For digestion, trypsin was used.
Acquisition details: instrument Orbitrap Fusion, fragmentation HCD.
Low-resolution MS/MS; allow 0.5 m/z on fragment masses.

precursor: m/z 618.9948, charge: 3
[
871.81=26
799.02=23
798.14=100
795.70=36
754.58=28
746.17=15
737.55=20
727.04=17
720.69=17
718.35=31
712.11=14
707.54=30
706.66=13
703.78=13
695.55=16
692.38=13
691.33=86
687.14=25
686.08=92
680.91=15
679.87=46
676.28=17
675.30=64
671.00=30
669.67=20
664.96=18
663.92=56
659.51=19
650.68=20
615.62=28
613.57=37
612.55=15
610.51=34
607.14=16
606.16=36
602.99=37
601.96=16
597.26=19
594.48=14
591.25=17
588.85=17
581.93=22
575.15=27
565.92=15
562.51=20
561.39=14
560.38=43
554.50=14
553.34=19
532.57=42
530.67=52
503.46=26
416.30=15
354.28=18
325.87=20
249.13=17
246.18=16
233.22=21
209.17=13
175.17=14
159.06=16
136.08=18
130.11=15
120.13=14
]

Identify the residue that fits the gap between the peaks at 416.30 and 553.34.
The match is histidine (H): gap 137.04, residue mass 137.06.

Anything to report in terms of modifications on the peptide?
No.

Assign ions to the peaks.
175.17 y1 | 416.30 y4 | 553.34 y5 | 325.87 y6 2+ | 707.54 y7 | 686.08 y13 2+ | 754.58 y14 2+ | 798.14 y15 2+ | 532.57 y15 3+ | 871.81 y16 2+ | 575.15 b10 2+ | 720.69 b13 2+ | 594.48 b11-H2O 2+ | 233.22 a2 | 120.13 F immonium

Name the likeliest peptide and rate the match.
- LFSHPREPALGPHGPSR - firm, 99%